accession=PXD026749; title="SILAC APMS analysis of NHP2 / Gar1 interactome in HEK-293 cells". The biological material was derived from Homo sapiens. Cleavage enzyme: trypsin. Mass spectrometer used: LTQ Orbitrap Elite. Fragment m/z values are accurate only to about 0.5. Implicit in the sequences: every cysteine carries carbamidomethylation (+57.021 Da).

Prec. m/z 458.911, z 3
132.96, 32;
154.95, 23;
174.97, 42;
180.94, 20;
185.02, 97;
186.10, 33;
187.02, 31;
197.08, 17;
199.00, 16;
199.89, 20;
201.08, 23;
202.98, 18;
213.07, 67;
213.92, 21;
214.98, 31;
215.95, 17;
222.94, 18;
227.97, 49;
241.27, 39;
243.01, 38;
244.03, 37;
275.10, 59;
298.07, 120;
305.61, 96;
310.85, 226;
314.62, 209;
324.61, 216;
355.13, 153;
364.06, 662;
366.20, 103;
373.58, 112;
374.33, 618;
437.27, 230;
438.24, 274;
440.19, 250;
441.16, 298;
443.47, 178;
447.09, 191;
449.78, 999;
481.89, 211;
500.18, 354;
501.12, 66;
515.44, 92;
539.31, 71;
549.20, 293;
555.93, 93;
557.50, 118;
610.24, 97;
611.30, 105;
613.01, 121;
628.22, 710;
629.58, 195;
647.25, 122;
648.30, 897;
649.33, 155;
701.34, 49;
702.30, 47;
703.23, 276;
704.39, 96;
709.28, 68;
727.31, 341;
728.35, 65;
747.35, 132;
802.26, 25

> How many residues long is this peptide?
Peptide length = 12 residues.

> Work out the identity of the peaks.
648.30	b6
628.22	y5
364.06	y6^2+
374.33	b7^2+
500.18	y4
727.31	y6
549.20	b5
438.24	b8^2+
324.61	b6^2+
481.89	b9^2+
314.62	y5^2+
649.33	b6 13C
355.13	y6-18^2+
747.35	b7
613.01	b11^2+ or y11-18^2+
298.07	y2
610.24	y5-18
709.28	y6-18
501.12	y4 13C
728.35	y6 13C
275.10	b5^2+

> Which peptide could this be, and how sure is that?
1. K[Label:2H(4)]FGDPVVQSDM[Oxidation]K[Label:2H(4)] | confident, 99%

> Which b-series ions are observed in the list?
b5, b6, b7, b8 and b9.

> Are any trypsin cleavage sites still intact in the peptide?
No site was missed.

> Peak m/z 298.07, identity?
You are looking at y2 at m/z 298.07, which corresponds to the last 2 residues (MK), charge 1+.

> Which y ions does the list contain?
y2, y4, y5 and y6.